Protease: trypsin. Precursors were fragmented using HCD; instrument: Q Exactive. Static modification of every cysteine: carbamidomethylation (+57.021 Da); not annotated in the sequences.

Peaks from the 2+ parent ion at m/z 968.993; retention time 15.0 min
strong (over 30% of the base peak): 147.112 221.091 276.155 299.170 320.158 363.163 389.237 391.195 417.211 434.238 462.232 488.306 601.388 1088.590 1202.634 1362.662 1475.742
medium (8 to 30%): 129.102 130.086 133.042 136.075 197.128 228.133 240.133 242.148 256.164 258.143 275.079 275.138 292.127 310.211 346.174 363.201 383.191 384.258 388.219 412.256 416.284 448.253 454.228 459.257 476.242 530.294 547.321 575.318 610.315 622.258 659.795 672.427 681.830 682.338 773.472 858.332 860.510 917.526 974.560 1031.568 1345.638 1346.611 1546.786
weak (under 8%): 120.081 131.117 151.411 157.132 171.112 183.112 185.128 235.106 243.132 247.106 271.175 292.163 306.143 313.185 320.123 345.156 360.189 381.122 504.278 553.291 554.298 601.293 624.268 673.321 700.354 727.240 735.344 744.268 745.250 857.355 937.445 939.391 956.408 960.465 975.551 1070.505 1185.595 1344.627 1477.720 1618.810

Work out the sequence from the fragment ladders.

Since the precursor at m/z 968.993 has charge 2+, its neutral mass is 1935.971 Da.

Take water plus a proton (19.018) as the start and read the y series from the C-terminus:
y1 147.112: +128.094 = K
y2 276.155: +129.043 = E
y3 389.237: +113.082 = L/I
y4 488.306: +99.069 = V
y5 601.388: +113.082 = L/I
y6 672.427: +71.039 = A
y7 773.472: +101.045 = T
y8 860.510: +87.038 = S
y9 917.526: +57.016 = G
y? 1031.568: +114.042 = perhaps N, or G + G
y? 1088.590: +57.022 = G
y? 1202.634: +114.044 = N
y? 1362.662: +160.028 = C(+57.02)
y? 1475.742: +113.080 = L/I
y? 1546.786: +71.044 = A
Delta mass, final y ion to intact peptide (MH+): 390.19 = a gap, left open

Reading the b ions from the N-terminus, with a proton (1.007) as the start:
b2 221.091: +220.084 = tentatively G + Y, order unknown
b3 320.158: +99.067 = V
b4 391.195: +71.037 = A
b5 462.232: +71.037 = A
b6 575.318: +113.086 = L/I
b7 735.344: +160.026 = C(+57.02)

What the steps support is [gap 220.084]VAALCNG[gap 114.042]GSTALVLEK; they leave the rest open. Each L may be isoleucine.

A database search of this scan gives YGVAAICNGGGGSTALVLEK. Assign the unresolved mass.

220.084 = YG (calculated 220.085)
114.042 = GG (calculated 114.043)
Total: 1935.972 Da calculated, 1935.971 Da from the precursor.

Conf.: very strong, 99%
Assigned peaks:
1362.66 → y14
389.24 → y3
462.23 → b5
320.16 → b3
434.24 → a5
1088.59 → y12
299.17 → GVAA internal
488.31 → y4
1202.63 → y13
221.09 → b2
1475.74 → y15
147.11 → y1
391.20 → b4
276.16 → y2
601.39 → y5
228.13 → GVA internal
1031.57 → y11
258.14 → y2-H2O
547.32 → a6
136.08 → Y immonium
672.43 → y6
575.32 → b6
1345.64 → y14-NH3
129.10 → y1-H2O
917.53 → y9
1546.79 → y16
363.20 → a4
133.04 → C(cam) immonium
773.47 → y7
130.09 → y1-NH3
860.51 → y8
275.08 → CN internal
256.16 → AAI internal
242.15 → VAA internal
681.83 → y14^2
157.13 → AI-CO internal
243.13 → LE internal
171.11 → VA internal
345.16 → AIC internal
1185.60 → y13-NH3
292.16 → a3
673.32 → y14-NH3^2
185.13 → AI internal
735.34 → b7